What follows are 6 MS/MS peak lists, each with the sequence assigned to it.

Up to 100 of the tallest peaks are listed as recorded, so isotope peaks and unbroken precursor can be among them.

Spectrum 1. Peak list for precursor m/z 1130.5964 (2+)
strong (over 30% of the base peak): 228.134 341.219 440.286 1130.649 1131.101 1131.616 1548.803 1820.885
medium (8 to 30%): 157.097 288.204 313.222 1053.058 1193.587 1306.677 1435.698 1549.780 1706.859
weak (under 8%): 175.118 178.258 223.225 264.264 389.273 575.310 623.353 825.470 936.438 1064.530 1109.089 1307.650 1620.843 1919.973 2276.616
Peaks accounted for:
y1 +R	175.118
y2 +I	288.204
y5 +SAE	575.310
y8 +TEM	936.438
y9 +K	1064.530
y10 +E	1193.587
y11 +I	1306.677
y12 +E	1435.698
y13 +L	1548.803
y15 +SA	1706.859
y16 +N	1820.885
y17 +V	1919.973
b1 +(+43.01)-I	157.097
b2 +A	228.134
b3 +L	341.219
b4 +V	440.286
b8	825.470
b6-H2O	623.353
a3	313.222
Putative peptide: (+43.01)-IALVNSALEIEKTEMSAEIR (0.90)
Modified residues: carbamylation on the N-terminus
Molecular formula: C96H166N26O34S
Share of listed intensity explained: 62%
Protein: Archaeal thermosome (ths5, A0A060HJE7)
Position in protein: 244-263

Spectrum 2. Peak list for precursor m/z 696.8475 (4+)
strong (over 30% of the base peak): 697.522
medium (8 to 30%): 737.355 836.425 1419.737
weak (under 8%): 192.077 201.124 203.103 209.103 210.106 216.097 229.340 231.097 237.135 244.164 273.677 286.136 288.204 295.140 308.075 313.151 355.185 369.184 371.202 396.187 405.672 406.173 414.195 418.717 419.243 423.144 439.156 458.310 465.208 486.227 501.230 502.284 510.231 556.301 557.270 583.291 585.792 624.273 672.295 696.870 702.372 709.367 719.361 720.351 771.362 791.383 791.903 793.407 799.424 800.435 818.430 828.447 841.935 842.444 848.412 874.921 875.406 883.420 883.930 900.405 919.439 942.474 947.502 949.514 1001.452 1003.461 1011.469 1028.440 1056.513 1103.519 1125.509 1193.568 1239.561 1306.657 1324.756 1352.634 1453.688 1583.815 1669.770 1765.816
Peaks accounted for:
y3 +HSK	371.202
y4 +D	486.227
y5 +A	557.270
y6 +D	672.295
y7 +V	771.362
y8 +E	900.405
y9 +T	1001.452
y9(2+)	501.230
b4	502.284
b8	942.474
b9 +N	1056.513
b10 +H	1193.568
b11 +L	1306.657
b12 +L	1419.737
b13(2+) +Y	791.903
int DADH	439.156
Putative peptide: RITMPLDDNHLLYVTTEVDADHSK as its M+1 isotope (0.99)
Modified residues: none
Molecular formula: C120H191N33O41S
Share of listed intensity explained: 20%
Protein: Uncharacterized protein (NVIE_003470, A0A060HG21)
Position in protein: 59-82

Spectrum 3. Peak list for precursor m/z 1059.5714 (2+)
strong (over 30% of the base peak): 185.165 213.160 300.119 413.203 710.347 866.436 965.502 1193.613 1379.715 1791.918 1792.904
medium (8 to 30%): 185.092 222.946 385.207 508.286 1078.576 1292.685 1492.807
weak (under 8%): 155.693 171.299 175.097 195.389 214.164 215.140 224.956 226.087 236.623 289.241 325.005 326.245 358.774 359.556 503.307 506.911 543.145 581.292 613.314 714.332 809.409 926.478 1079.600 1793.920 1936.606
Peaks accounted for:
y4	508.286
y6 +SD	710.347
y7 +V	809.409
y8 +G	866.436
y9 +V	965.502
y10 +L	1078.576
y11 +D	1193.613
y12 +V	1292.685
y13 +S	1379.715
y14 +L	1492.807
y17 +PSD	1791.918
b2 +IV	213.160
b3 +L	326.245
a2	185.165
int PS	185.092
int PSD	300.119
int DLVG	385.207
int LPSD	413.203
b2 13C	214.164
Putative peptide: IVLPSDLSVDLVGVSDSVFR as its M+1 isotope (0.90)
Modified residues: none
Molecular formula: C95H157N23O31
Share of listed intensity explained: 81%
Protein: Putative glycogen debranching enzyme (NVIE_006100, A0A060HGW7)
Position in protein: 140-159

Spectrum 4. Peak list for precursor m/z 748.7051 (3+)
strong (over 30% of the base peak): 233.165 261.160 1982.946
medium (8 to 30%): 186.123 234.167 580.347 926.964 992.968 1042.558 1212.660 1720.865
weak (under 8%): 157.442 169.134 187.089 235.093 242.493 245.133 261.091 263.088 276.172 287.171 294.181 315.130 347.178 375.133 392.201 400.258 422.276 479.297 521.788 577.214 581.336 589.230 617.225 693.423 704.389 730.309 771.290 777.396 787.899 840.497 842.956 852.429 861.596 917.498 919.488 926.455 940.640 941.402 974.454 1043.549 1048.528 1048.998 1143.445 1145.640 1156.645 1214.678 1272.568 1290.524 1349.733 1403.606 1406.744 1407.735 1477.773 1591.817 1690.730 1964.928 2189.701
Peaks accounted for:
y2 +FK	294.181
y3 +K	422.276
y4 +G	479.297
y5 +T	580.347
y6 +I	693.423
y7 +F	840.497
y9 +SD	1042.558
y11 +GI	1212.660
y13 +GH	1406.744
y14 +A	1477.773
y15 +N	1591.817
y16 +E	1720.865
y17(2+) +M	926.455
y18 +M	1982.946
y19(2+) +L	1048.528
b2 +FL	261.160
b3 +M	392.201
b13	1403.606
b19(2+)	1048.998
y2-H2O	276.172
y15-NH3(2+)	787.899
y16-NH3(2+)	852.429
y18-H2O	1964.928
a2	233.165
int GK	186.123
int MM-CO	235.093
int LM	245.133
int ME	261.091
int MM	263.088
int TGK	287.171
int ENA	315.130
int MEN	375.133
int ITGK	400.258
a2 13C	234.167
y17(2+) 13C	926.964
y13 13C	1407.735
Putative peptide: FLMMENAGHGISDFITGKFK as its M+1 isotope (0.99)
Modified residues: none
Molecular formula: C102H155N25O28S2
Share of listed intensity explained: 86%
Protein: NAD(P)H-hydrate epimerase (nnrE, A0A060HGH1)
Position in protein: 32-51

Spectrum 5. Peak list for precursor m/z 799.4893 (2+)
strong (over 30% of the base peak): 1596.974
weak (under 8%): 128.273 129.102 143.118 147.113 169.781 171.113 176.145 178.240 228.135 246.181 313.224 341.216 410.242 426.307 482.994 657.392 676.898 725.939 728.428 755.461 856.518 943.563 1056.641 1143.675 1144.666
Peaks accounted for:
y1 +K	147.113
y2 +V	246.181
y6	657.392
y7 +A	728.428
y8 +K	856.518
y9 +S	943.563
y10 +L	1056.641
y11 +S	1143.675
b2 +IG	171.113
b4 +LG	341.216
b15(2+)	725.939
y1-H2O	129.102
a2	143.118
a4	313.224
precursor	1596.974
Putative peptide: IGLGLSLSKAPGEKVK as its M+1 isotope (0.99)
Modified residues: none
Molecular formula: C72H129N19O21
Share of listed intensity explained: 92%
Protein: Putative CPISPR-associated protein (NVIE_017360, A0A060HKK0)
Position in protein: 509-524

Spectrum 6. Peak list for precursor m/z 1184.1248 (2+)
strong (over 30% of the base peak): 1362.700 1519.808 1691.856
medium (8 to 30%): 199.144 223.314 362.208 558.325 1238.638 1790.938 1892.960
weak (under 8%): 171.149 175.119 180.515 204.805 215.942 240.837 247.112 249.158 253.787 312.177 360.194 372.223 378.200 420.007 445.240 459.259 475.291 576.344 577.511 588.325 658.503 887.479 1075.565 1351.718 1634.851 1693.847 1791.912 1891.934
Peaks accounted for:
y1 +R	175.119
y2 +H	312.177
y4 +YI	588.325
y6 +WI	887.479
y8 +ST	1075.565
y9 +Y	1238.638
y10 +L	1351.718
y12 +PA	1519.808
y13 +D	1634.851
y14 +G	1691.856
y15 +V	1790.938
b2 +VV	199.144
b3 +Y	362.208
b4 +L	475.291
b5 +T	576.344
b5-H2O	558.325
a2	171.149
int YLT-H2O	360.194
int YLT	378.200
Putative peptide: VVYLTVGDPALYSTWIYIHR as its M+1 isotope (0.90)
Modified residues: none
Molecular formula: C114H168N26O29
Share of listed intensity explained: 73%
Protein: Precorrin-2 C20-methyltransferase (cobI, A0A060HRG9)
Position in protein: 92-111

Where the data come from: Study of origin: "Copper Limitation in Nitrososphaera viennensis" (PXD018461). The sample was sourced from Nitrososphaera viennensis EN76. For digestion, trypsin was used. The instrument used was Q Exactive Plus. These are deconvoluted peaks, so an ion of higher charge, the precursor included, can appear at its 1+ m/z.